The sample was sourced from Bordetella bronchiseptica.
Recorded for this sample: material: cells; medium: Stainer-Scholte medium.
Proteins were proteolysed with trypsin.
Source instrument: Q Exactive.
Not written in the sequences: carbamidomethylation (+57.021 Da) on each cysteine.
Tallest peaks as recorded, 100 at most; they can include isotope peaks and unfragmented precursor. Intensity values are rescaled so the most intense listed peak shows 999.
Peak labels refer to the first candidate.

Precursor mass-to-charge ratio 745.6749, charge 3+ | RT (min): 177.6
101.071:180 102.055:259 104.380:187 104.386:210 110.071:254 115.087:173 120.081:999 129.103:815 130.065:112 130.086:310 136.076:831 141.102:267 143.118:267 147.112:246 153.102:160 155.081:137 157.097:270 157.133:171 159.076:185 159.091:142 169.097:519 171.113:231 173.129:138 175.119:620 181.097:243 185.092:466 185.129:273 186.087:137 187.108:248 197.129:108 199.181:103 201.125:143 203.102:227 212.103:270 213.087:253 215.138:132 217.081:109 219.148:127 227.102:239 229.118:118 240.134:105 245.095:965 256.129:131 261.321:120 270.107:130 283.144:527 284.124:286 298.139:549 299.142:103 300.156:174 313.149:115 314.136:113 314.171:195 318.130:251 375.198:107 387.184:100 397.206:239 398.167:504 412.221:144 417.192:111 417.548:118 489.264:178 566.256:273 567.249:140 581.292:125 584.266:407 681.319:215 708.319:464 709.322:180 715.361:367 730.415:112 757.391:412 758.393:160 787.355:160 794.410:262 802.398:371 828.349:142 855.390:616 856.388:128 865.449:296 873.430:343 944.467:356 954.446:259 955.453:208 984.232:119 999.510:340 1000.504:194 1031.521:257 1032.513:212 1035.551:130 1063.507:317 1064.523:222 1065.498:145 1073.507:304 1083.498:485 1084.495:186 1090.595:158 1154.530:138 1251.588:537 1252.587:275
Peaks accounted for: 120.081 imm F, 129.103 a2, 175.119 y1, 855.390 y7, 298.139 PAE internal, 1251.588 y11, 398.167 PNAD internal, 1083.498 y9, 708.319 y6, 584.266 PNADSV internal, 1252.587 y11 isotope, 157.097 b2, 102.055 imm E, 954.446 y8, 318.130 STE internal, 397.206 PAEV internal, 955.453 y8 isotope, 1084.495 y9 isotope, 709.322 y6 isotope, 300.156 AEV internal, 1065.498 y9-H2O, 1154.530 y10, 856.388 y7 isotope, 299.142 PAE internal isotope
Putative peptide: GVPNADSVPM(+15.99)PAEVFSTESER - 0.90
Elemental formula: C94H147N25O36S; Monoisotopic mass: 2234.0161 Da; Error: -5.9 ppm; Explained intensity: 34%; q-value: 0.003; Residues the ladder does not order: G1-V2, P3-M10, S16-E20